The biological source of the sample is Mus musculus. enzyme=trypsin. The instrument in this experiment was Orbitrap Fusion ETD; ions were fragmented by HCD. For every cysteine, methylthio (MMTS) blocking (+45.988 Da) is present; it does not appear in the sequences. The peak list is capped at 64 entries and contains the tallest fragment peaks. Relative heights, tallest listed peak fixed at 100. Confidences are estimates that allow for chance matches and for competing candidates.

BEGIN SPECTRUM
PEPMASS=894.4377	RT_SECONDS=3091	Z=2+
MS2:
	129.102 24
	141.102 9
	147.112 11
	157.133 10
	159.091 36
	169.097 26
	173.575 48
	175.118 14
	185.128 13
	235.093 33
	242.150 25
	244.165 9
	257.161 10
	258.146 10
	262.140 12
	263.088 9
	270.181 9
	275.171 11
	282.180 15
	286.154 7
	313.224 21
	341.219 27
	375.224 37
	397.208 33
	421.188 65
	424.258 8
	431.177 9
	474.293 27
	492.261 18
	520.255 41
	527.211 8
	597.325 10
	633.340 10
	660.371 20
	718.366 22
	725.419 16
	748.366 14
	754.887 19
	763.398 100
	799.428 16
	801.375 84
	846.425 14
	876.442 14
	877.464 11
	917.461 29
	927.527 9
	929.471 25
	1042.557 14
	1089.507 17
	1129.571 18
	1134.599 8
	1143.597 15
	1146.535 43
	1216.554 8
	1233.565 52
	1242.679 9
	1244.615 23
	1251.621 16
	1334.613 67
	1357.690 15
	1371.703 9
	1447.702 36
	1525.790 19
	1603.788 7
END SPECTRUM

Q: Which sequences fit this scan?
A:
  CIPALDSLKPANEDQK, 99%

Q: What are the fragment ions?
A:
y1 147.112
y2 275.171
y7 801.375
y8 929.471
y9 1042.557
y10 1129.571
y11 1244.615
y12 1357.690
y14 1525.790
y14 2+ 763.398
b2 263.088
b4 431.177
y1-H2O 129.102
y2-H2O 257.161
y2-NH3 258.146
y14-NH3 2+ 754.887
b12-H2O 1251.621
a2 235.093
int(IPA) 282.180
int(PALD) 397.208
int(PANED) 527.211
int(PALDSL) 597.325
Probably mixed in: AIGVLTSGGDAQGMNAAVR, 2+, precursor 894.46. Ions: y1 175.118, b2 185.128, b3 242.150, b4 341.219, y7 718.366, y8 846.425, y9 917.461, y11 1089.507, y12 1146.535, y13 1233.565, y14 1334.613, y15 1447.702, y17 1603.788